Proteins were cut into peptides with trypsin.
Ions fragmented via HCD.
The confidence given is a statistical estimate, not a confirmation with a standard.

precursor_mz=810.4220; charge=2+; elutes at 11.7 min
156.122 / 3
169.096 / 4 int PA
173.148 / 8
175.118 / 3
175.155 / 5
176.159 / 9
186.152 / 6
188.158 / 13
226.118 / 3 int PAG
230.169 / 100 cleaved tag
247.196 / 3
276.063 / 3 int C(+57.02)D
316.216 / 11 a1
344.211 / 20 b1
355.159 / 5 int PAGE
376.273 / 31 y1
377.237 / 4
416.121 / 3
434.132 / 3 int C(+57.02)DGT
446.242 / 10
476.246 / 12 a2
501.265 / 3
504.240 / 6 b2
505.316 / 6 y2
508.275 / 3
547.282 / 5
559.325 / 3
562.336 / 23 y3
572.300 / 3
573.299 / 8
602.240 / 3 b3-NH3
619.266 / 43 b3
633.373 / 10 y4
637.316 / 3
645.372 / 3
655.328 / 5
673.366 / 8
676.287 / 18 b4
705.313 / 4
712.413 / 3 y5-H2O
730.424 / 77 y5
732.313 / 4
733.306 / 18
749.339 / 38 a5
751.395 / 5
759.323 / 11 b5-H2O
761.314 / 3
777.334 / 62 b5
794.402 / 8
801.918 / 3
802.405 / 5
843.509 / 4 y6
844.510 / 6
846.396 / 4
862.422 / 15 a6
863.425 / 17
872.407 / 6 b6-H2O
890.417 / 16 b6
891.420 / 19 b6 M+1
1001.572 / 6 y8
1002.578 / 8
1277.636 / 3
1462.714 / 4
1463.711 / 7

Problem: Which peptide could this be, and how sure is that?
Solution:
1) (+229.16)-NC(+57.02)DGTIPAGEK(+229.16) (0.99)

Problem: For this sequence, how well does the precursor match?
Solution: Theory gives m/z 810.4268; the error is then -5.9 ppm.

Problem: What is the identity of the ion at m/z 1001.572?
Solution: The peak at m/z 1001.572 is the ion y8, which here means the last 8 residues (GTIPAGEK), charge 1+.

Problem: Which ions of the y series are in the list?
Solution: y1, y2, y3, y4, y5, y6 and y8.

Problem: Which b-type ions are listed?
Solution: b1, b2, b3, b4, b5 and b6.